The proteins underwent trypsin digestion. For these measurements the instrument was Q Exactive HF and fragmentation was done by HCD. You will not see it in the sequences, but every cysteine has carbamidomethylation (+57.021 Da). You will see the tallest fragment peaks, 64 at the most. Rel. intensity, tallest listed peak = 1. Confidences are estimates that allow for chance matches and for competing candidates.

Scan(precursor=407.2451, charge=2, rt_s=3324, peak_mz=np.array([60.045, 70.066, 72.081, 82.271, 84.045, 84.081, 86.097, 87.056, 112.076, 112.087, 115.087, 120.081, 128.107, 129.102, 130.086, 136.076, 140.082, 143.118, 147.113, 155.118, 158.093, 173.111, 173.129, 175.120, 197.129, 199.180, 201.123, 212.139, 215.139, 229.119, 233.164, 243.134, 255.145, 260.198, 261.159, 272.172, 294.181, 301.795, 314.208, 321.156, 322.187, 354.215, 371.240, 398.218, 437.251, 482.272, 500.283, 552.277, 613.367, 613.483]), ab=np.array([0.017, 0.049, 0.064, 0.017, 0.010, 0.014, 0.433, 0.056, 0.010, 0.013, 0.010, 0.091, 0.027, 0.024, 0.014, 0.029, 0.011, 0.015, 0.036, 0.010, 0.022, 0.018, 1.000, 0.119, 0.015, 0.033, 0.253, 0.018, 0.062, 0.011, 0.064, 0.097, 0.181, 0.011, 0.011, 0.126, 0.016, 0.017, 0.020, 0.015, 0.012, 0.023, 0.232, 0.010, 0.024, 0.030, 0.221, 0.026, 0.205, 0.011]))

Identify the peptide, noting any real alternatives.
1) SLLEVPR: 99%

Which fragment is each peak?
60.045 (a1) | 70.066 (imm(P)) | 72.081 (imm(V)) | 84.045 (imm(E-H2O)) | 86.097 (imm(L/I)) | 112.087 (imm(R-NH3)) | 158.093 (y1-NH3) | 173.129 (a2) | 175.120 (y1) | 197.129 (VP internal) | 201.123 (b2) | 215.139 (LE-CO internal) | 229.119 (EV internal) | 243.134 (LE internal) | 255.145 (y2-NH3) | 272.172 (y2) | 314.208 (b3) | 354.215 (y3-NH3) | 371.240 (y3) | 482.272 (y4-H2O) | 500.283 (y4) | 613.367 (y5)